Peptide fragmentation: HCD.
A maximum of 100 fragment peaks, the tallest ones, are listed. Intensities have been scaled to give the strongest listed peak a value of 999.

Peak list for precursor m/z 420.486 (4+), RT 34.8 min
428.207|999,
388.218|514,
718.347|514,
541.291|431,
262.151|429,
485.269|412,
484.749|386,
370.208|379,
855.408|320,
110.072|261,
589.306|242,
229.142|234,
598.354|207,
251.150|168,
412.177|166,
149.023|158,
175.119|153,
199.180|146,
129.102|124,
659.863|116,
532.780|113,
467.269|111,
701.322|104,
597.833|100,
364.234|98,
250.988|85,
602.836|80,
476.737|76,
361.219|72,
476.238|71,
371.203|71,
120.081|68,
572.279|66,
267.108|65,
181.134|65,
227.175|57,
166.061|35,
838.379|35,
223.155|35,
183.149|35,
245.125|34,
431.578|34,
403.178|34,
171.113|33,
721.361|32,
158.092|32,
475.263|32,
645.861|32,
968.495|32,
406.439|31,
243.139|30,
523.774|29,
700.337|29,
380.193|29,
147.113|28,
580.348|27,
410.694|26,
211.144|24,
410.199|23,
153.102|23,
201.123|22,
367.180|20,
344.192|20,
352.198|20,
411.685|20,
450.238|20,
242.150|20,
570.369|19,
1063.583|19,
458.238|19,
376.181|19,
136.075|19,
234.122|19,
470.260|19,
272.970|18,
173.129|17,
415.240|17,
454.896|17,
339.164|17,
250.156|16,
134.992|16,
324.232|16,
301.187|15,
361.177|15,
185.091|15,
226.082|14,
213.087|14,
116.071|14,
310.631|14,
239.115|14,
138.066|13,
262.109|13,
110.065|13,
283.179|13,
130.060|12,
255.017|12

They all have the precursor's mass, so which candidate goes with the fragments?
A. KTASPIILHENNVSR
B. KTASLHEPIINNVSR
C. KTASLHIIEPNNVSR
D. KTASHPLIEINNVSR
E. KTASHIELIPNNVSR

Final answer: A, KTASPIILHENNVSR.

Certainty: 99%
Interpreted peaks: 110.07 is imm. H; 158.09 is y1-NH3; 175.12 is y1; 183.15 is int(PI-CO); 185.09 is int(SP); 199.18 is int(II-CO); 211.14 is int(PI); 223.16 is int(LH-CO); 227.18 is int(II); 239.12 is int(HE-CO); 243.14 is b5++; 245.13 is y2-NH3; 251.15 is int(LH); 262.15 is y2; 267.11 is int(HE); 283.18 is b3-H2O; 301.19 is b3; 344.19 is y3-NH3; 361.22 is y3; 364.23 is int(ILH); 370.21 is b4-H2O; 380.19 is int(LHE); 388.22 is b4; 428.21 is y7++; 458.24 is y4-NH3; 475.26 is y4; 476.24 is y8-NH3++; 476.74 is y8-NH3++ M+1; 484.75 is y8++; 485.27 is b5; 532.78 is y9-NH3++; 541.29 is y9++; 572.28 is y5-NH3; 580.35 is b6-H2O; 589.31 is y5; 597.83 is y10++; 598.35 is b6; 602.84 is b11++; 659.86 is b12++; 700.34 is y6-H2O; 701.32 is y6-NH3; 718.35 is y6; 838.38 is y7-NH3; 855.41 is y7; 968.50 is y8